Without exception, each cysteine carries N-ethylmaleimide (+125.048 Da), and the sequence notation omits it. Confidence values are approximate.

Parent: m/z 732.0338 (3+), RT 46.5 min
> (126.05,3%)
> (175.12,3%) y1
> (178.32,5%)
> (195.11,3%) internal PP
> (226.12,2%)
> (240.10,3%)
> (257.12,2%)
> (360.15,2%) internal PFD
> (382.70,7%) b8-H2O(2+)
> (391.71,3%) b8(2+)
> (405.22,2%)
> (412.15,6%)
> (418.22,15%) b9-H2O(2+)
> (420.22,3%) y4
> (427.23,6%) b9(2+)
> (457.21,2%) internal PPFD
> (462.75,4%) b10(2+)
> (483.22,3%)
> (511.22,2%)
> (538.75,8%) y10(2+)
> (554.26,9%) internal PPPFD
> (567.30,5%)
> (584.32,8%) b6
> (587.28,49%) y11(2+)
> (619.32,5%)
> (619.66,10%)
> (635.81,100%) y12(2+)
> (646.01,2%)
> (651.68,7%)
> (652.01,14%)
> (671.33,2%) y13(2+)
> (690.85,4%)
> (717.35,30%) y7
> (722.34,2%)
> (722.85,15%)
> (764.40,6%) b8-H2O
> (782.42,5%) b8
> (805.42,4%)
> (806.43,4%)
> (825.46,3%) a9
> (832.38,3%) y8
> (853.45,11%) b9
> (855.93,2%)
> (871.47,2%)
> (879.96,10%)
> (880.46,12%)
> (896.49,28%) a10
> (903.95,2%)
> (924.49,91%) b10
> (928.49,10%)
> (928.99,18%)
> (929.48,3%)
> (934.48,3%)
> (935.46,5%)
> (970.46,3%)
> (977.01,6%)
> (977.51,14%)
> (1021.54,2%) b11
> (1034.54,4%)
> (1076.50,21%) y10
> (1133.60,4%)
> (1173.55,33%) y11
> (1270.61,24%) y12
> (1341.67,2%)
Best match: RPSTAAPTAAPPPFDPAETGSR
How sure: strong
PTMs: none
Elemental formula: C95H148N28O32
Theoretical neutral mass: 2193.0814 Da
Error: -0.9 ppm
Matched intensity: 71%
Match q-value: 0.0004
Precursor neutral mass: 2193.080 Da
Residues whose order the peaks leave open: R1-A6, P7-T8, P13-F14, P16-E18, T19-S21

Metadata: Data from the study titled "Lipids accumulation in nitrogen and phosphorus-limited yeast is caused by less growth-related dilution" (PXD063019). The study covers Yarrowia lipolytica and Rhodotorula toruloides. The sample: strain: IFO0880; material: cells; method: label-free data-dependent acquisition, Orbitrap Fusion Lumos. Digestion: trypsin. MS/MS fragmentation: HCD.